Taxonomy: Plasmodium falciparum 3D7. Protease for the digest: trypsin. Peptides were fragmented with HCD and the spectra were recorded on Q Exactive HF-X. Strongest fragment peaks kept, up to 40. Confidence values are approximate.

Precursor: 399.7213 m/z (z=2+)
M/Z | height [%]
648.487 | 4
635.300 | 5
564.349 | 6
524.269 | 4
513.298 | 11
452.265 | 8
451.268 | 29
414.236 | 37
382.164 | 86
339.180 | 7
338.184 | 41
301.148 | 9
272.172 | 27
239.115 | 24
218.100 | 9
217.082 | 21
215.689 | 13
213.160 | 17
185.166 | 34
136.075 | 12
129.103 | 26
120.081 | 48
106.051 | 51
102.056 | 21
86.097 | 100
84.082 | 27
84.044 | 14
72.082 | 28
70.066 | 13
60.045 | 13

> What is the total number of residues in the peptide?
A total of 7 residues.

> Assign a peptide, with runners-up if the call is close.
THVIIES
ID confidence: 98%

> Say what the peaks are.
60.045 (immonium S), 72.082 (immonium V), 84.044 (immonium E-H2O), 86.097 (immonium L/I), 102.056 (immonium E), 106.051 (y1), 185.166 (VI-CO internal), 213.160 (VI internal), 217.082 (y2-H2O), 239.115 (b2), 338.184 (b3), 451.268 (b4), 564.349 (b5)

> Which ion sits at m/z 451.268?
The peak at m/z 451.268 belongs to b4, i.e. the first 4 residues (THVI), charge 1+.